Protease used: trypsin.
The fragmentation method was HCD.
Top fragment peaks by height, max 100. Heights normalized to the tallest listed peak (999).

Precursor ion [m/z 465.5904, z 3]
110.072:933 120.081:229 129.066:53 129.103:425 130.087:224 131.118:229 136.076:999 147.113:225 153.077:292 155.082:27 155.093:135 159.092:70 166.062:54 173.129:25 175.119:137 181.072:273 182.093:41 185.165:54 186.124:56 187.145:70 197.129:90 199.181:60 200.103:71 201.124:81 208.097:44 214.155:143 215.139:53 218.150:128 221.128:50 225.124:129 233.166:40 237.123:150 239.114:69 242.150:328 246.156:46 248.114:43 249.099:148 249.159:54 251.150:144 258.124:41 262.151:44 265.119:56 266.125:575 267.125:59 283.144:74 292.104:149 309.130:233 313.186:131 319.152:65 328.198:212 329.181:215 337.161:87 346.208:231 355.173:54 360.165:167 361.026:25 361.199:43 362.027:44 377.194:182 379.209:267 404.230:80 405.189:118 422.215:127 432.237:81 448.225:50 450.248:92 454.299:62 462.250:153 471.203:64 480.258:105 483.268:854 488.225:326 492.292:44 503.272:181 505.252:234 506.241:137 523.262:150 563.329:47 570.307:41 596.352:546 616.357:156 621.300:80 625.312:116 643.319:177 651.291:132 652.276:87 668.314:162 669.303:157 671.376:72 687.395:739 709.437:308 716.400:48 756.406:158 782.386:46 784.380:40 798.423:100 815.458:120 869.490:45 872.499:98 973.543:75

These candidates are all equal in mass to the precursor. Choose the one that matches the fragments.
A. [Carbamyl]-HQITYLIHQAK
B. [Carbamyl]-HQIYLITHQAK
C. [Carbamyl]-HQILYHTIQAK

Candidate A, [Carbamyl]-HQITYLIHQAK.

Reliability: very high
Fragment annotation: 136.076 = Y immonium; 110.072 = H immonium; 483.268 = y4; 266.125 = int HQ; 596.352 = y5; 129.103 = y1-H2O; 709.437 = y6; 153.077 = a1; 181.072 = b1; 379.209 = int IHQ; 505.252 = b4-H2O; 309.130 = b2; 346.208 = y3; 147.113 = y1; 130.087 = y1-NH3; 329.181 = y3-NH3; 328.198 = y3-H2O; 668.314 = b5-H2O; 669.303 = b5-NH3; 237.123 = int TY-CO; 523.262 = b4; 292.104 = b2-NH3; 251.150 = int IH; 506.241 = b4-NH3; 218.150 = y2; 422.215 = b3; 405.189 = b3-NH3; 872.499 = y7; 450.248 = int IHQA; 197.129 = int IT-H2O; 337.161 = int HQA; 201.124 = y2-NH3; 973.543 = y8; 200.103 = int QA; 187.145 = int IT-CO; 265.119 = int TY; 215.139 = int IT; 782.386 = b6-NH3; 492.292 = int LIHQ
Looks chimeric with: IQAIAWAR (2+, m/z 464.77): 175.119 = y1; 242.150 = b2; 246.156 = y2; 313.186 = b3; 432.237 = y3; 503.272 = y4; 616.357 = y5; 687.395 = y6; 815.458 = y7